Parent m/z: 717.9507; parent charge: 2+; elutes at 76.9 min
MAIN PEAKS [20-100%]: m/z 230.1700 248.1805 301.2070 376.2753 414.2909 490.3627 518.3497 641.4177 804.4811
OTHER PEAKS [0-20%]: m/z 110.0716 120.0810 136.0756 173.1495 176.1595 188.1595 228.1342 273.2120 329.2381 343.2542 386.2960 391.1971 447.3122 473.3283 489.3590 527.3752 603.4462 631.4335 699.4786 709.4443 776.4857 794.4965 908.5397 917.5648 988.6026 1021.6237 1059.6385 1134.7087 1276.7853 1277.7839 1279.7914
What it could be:
1. (tmt)-AILNYIAAK(tmt) | confident, 99%
Mods: a TMT 6/10/11-plex tag on the N-terminus and a TMT 6/10/11-plex tag on K9 | Calculated monoisotopic mass: 1433.9012 Da | Precursor error: -10.0 ppm | Matched intensity: 78% | Backbone bonds with an ion: 8 of 8 | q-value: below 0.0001 | Neutral mass: 1433.887 Da
Peak labels:
  376.2753 y1
  447.3122 y2
  518.3497 y3
  631.4335 y4
  794.4965 y5
  908.5397 y6
  1021.6237 y7
  1134.7087 y8
  301.2070 b1
  414.2909 b2
  527.3752 b3
  641.4177 b4
  804.4811 b5
  917.5648 b6
  988.6026 b7
  1059.6385 b8
  273.2120 a1
  386.2960 a2
  776.4857 a5
  709.4443 precursor-NH3++
  228.1342 internal LN
  391.1971 internal LNY
  136.0756 Imm-Y
  230.1700 intact tag

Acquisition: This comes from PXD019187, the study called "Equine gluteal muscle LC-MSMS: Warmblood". The sample was obtained from Equus caballus. Recorded for this sample: strain: Warmblood; material: gluteus medius muscle; mixed groups: myofibrillar myopathy and control horses in one TMT10 set; extract: RIPA buffer protein extract, tryptic peptides. Proteins were cut into peptides with trypsin. Instrument: Q Exactive HF.